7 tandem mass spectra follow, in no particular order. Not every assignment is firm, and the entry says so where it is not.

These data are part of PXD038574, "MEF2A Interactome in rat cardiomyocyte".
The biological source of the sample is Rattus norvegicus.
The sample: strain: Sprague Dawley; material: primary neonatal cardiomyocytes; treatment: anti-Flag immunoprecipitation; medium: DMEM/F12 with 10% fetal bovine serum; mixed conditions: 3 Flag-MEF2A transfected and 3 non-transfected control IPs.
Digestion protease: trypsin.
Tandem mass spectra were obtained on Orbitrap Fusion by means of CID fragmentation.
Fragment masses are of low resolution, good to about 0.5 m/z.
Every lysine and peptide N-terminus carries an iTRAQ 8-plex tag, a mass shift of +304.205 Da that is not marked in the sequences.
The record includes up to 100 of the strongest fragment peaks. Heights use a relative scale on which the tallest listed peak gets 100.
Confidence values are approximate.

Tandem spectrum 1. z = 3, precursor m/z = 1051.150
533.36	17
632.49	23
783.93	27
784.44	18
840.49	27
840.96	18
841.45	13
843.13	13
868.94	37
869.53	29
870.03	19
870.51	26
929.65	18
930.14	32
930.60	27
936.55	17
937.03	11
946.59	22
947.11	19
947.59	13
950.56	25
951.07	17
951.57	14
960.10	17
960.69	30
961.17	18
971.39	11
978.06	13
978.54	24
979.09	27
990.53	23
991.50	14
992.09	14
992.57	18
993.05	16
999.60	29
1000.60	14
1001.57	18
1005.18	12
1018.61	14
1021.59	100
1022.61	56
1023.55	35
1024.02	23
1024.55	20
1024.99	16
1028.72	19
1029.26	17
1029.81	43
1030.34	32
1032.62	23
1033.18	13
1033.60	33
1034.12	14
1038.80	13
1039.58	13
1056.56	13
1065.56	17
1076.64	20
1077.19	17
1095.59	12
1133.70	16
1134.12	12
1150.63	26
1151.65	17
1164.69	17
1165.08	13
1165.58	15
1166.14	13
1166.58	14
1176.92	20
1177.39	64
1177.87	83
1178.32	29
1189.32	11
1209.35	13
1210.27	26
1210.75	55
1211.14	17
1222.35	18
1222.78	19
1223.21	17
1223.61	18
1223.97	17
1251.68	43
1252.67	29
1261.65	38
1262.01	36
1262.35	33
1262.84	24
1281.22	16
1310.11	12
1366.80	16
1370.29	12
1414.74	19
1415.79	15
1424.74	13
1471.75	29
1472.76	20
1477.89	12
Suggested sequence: LDWSHNFTNM(+15.99)LGYTEPQ(+0.98)FTELMR - 15%; LDWSHN(+0.98)FTNM(+15.99)LGYTEPQFTELMR - 15%; LDWSHNFTN(+0.98)M(+15.99)LGYTEPQFTELMR - 15%; LDWSHNFTNM(+15.99)LGYTEPQFTELMR selected as M+1 - 5%
Interpreted peaks (first sequence): y_21++ = 1310.11 | b_2 = 533.36 | b_11++ = 840.49 | b_12++ = 868.94 | b_13++ = 950.56 | b_15++ = 1065.56

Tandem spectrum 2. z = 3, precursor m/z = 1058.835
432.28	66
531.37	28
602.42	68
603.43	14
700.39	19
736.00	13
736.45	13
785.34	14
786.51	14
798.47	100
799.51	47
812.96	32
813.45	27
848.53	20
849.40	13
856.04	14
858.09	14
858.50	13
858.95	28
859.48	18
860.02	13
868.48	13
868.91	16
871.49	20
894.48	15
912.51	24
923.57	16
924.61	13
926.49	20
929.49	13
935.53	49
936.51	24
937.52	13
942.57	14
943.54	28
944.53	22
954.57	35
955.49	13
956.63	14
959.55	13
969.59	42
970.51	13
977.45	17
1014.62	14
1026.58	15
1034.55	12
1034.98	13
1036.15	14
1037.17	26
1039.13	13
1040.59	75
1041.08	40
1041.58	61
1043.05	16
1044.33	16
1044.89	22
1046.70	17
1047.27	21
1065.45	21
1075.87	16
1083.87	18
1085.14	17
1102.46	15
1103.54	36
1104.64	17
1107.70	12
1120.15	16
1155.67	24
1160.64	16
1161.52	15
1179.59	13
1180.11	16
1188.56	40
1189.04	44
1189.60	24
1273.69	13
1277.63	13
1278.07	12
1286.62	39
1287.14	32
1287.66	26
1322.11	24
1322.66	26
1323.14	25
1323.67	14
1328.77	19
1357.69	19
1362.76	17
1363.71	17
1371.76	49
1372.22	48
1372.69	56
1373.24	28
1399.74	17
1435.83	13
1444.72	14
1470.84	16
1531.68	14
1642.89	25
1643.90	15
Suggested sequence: VEGEESPAGPAAATASSN(+0.98)SDAGNPVAVQER selected as M+1 - 80%; VEGEESPAGPAAATASSNSDAGN(+0.98)PVAVQER selected as M+1 - 10%
Source protein: protein-serine/threonine phosphatase (Ppm1b, A0A0G2K7Q5)
Interpreted peaks (first sequence): y_3 = 432.28 | y_4 = 531.37 | y_5 = 602.42 | y_7 = 798.47 | y_8 = 912.51 | y_9 = 969.59 | y_10 = 1040.59 | y_11 = 1155.67 | y_13 = 1357.69 | y_14 = 1444.72 | y_15 = 1531.68 | y_19++ = 923.57 | y_22++ = 1036.15 | y_24++ = 1120.15 | b_5 = 848.53 | b_6 = 935.53 | b_9 = 1160.64 | b_11 = 1328.77 | b_12 = 1399.74 | b_13 = 1470.84 | b_15 = 1642.89 | b_23++ = 1189.04 | b_25++ = 1286.62 | b_26++ = 1322.11 | b_27++ = 1371.76 | b_28++ = 1435.83 | b_15-H2O++ = 812.96 | y_5 isotope = 603.43 | y_7 isotope = 799.51 | b_5 isotope = 849.40 | b_6 isotope = 936.51 | y_9 isotope = 970.51 | b_9 isotope = 1161.52 | b_15 isotope = 1643.90

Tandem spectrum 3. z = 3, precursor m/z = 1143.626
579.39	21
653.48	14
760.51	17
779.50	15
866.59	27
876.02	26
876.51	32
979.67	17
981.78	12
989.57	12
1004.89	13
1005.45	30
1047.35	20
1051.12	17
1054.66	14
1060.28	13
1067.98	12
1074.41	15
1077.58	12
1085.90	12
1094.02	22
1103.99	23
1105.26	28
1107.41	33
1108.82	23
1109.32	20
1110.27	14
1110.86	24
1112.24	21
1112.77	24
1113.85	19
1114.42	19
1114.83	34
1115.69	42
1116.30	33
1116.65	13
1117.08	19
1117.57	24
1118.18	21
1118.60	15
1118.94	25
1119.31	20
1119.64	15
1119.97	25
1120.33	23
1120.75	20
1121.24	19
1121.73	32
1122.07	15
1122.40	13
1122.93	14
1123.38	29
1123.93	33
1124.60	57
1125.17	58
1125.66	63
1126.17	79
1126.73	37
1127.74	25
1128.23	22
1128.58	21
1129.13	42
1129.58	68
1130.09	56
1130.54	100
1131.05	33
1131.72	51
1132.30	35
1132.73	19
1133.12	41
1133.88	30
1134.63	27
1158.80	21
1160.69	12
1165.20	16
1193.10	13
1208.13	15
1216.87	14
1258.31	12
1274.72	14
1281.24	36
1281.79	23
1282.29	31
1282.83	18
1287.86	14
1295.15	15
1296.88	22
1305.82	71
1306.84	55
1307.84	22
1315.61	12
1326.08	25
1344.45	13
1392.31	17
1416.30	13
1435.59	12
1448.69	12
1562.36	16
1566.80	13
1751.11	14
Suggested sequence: NLEVLNFFNN(+0.98)QIEELPTQISSLQK selected as M+1 - 60%; NLEVLNFFNNQIEELPTQ(+0.98)ISSLQK selected as M+1 - 15%
Interpreted peaks (first sequence): y_4 = 779.50 | y_7 = 1107.41 | y_9 = 1305.82 | y_22++ = 1448.69 | b_12++ = 876.51 | b_14++ = 1005.45 | b_19++ or b_8 = 1281.24 | y_9 isotope = 1306.84

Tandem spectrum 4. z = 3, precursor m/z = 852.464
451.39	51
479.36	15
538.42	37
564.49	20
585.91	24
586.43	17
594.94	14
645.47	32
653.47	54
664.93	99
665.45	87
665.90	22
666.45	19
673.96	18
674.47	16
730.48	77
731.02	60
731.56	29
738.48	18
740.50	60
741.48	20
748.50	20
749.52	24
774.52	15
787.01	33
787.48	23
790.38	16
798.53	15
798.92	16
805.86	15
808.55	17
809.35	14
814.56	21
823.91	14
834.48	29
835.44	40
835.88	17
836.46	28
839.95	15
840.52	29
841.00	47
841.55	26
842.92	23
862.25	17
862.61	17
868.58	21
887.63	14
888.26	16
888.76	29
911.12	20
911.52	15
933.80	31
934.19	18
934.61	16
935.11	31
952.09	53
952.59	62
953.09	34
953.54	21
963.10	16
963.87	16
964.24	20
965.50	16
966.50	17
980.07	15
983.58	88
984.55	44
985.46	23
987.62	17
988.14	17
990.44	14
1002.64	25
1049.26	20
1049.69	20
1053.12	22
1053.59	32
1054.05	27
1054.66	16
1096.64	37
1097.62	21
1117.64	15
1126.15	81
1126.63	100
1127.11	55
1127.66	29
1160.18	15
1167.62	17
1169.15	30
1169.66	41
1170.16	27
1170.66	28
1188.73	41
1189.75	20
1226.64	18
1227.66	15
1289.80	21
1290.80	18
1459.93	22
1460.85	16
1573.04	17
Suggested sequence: LQVELDSVTGLLN(+0.98)QSDSK - 85%; LQVELDSVTGLLNQ(+0.98)SDSK - 10%
Positional isomers that this scan does not fully resolve.
Explained intensity: 35%; Backbone bonds with an ion: 13 of 17; Source protein: Myosin-9 (Myh9, Q62812)
Interpreted peaks (first sequence): y_1 = 451.39 | y_2 = 538.42 | y_3 = 653.47 | y_4 = 740.50 | y_5 = 868.58 | y_6 = 983.58 | y_7 = 1096.64 | b_4 = 774.52 | b_5 = 887.63 | b_6 = 1002.64 | b_8 = 1188.73 | b_9 = 1289.80 | b_10++ = 673.96 | b_11 = 1459.93 | b_11++ = 730.48 | b_12 = 1573.04 | b_12++ = 787.01 | b_15++ = 952.09 | b_17++ = 1053.12 | y_6-H2O = 965.50 | y_6-NH3 = 966.50 | b_10-H2O++ = 664.93 | b_3 or b_9++ = 645.47 | y_4 isotope = 741.48 | y_6 isotope = 984.55 | y_7 isotope = 1097.62 | b_8 isotope = 1189.75 | b_9 isotope = 1290.80 | b_11 isotope = 1460.85

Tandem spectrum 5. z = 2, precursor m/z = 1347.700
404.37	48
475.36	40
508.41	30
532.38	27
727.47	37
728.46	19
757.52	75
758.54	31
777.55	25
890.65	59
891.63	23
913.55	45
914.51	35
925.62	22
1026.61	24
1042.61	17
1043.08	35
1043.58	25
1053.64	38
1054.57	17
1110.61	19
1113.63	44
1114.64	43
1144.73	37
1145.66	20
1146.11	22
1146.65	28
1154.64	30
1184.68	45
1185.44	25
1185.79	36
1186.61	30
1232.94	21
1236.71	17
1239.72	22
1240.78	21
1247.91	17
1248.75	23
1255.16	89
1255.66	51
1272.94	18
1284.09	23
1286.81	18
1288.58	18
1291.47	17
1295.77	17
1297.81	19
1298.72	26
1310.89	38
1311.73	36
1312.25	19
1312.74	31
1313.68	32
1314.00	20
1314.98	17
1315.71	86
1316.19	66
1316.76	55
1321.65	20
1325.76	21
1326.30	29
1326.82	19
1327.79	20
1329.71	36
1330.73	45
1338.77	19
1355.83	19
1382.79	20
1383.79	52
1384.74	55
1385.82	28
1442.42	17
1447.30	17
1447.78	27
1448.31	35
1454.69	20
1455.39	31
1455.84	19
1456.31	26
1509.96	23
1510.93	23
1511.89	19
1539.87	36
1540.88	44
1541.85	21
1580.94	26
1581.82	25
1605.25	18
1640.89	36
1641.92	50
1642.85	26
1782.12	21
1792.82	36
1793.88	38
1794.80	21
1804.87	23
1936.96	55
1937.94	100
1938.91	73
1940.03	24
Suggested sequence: VAGPQPAQ(+0.98)TGVAQASLGEYLFER - 45%; VAGPQPAQTGVAQ(+0.98)ASLGEYLFER - 25%; VAGPQPAQTGVAQASLGEYLFER selected as M+1 - 10%
Interpreted peaks (first sequence): y_5 = 727.47 | y_7 = 913.55 | y_8 = 1026.61 | y_9 = 1113.63 | y_10 = 1184.68 | y_11 = 1312.74 | y_12 = 1383.79 | y_14 = 1539.87 | y_15 = 1640.89 | y_18 = 1937.94 | y_21++ = 1110.61 | y_22++ = 1146.11 | b_1 = 404.37 | b_2 = 475.36 | b_3 = 532.38 | b_5 = 757.52 | b_7 = 925.62 | b_12 = 1382.79 | b_13 = 1510.93 | b_16 = 1782.12 | precursor-H2O++ = 1338.77 | y_5 isotope = 728.46 | b_5 isotope = 758.54 | y_12 isotope = 1384.74 | b_13 isotope = 1511.89 | y_18 isotope = 1938.91

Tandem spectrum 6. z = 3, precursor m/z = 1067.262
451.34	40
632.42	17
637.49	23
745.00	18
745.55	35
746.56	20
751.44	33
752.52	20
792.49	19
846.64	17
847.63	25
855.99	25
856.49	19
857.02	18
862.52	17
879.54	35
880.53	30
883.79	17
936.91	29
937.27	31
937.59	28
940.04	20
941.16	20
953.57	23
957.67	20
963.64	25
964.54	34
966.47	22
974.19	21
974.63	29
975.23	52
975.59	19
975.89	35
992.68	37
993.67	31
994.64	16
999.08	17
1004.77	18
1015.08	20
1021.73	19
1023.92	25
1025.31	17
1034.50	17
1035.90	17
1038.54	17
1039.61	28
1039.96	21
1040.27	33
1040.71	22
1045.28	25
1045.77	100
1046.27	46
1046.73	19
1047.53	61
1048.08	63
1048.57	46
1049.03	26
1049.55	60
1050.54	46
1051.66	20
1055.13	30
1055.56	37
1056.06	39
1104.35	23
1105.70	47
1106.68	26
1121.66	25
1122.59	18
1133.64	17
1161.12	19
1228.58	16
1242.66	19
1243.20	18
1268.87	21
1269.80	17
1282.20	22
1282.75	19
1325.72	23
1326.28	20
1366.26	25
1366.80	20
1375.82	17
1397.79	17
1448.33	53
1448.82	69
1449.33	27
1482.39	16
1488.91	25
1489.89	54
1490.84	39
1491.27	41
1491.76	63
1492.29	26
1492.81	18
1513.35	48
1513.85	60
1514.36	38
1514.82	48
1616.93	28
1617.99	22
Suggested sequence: IITITGTQDQIQN(+0.98)AQ(+0.98)YLLQNSVK - 55%; IITITGTQDQIQ(+0.98)NAQ(+0.98)YLLQNSVK - 25%; IITITGTQDQIQ(+0.98)N(+0.98)AQYLLQNSVK - 5%
Positional isomers that this scan does not fully resolve.
Interpreted peaks (first sequence): y_1 = 451.34 | y_3 = 637.49 | y_4 = 751.44 | y_5 = 879.54 | y_6 = 992.68 | y_7 = 1105.70 | y_8 = 1268.87 | y_9 = 1397.79 | y_11++ = 792.49 | y_12++ = 856.49 | y_15++ = 1034.50 | y_19++ = 1228.58 | b_3 = 632.42 | b_4 = 745.55 | b_5 = 846.64 | b_7 = 1004.77 | b_10 = 1375.82 | b_11 = 1488.91 | b_11++ = 745.00 | b_12 = 1616.93 | b_15++ = 966.47 | b_16++ = 1048.08 | b_18++ = 1161.12 | b_20++ = 1282.20 | b_21++ = 1325.72 | y_5-NH3 = 862.52 | y_6-H2O = 974.63 | b_15-H2O++ = 957.67 | b_4 isotope = 746.56 | y_4 isotope = 752.52 | y_7 isotope = 1106.68 | y_8 isotope = 1269.80 | b_12 isotope = 1617.99

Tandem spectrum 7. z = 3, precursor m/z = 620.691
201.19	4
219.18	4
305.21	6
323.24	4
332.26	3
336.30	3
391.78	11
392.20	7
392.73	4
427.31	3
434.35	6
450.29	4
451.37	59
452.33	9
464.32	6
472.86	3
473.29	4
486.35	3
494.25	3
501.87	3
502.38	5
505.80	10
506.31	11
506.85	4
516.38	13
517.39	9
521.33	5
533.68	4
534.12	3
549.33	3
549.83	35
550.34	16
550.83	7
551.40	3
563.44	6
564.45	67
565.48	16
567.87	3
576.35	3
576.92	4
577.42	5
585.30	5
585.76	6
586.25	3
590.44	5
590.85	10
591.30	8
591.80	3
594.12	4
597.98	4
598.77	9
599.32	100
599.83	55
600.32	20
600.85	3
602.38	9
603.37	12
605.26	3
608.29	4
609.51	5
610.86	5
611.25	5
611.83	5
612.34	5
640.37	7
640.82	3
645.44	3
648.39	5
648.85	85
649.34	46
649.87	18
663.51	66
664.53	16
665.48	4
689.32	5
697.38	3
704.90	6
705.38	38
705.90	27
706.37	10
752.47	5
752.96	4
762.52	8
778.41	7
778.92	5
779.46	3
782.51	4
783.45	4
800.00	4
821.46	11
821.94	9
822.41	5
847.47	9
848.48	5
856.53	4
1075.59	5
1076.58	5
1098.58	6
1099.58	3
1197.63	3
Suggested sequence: TN(+0.98)STFNQVVLK - 95%
Explained intensity: 47%; Backbone bonds with an ion: 7 of 10
Interpreted peaks: y_1 = 451.37 | y_2 = 564.45 | y_3 = 663.51 | y_4 = 762.52 | b_2 = 521.33 | b_3 = 608.29 | b_5 = 856.53 | b_7 = 1098.58 | b_7++ = 549.83 | b_8 = 1197.63 | b_8++ = 599.32 | b_9++ = 648.85 | b_10++ = 705.38 | y_1 isotope = 452.33 | y_2 isotope = 565.48 | y_3 isotope = 664.53 | b_7 isotope = 1099.58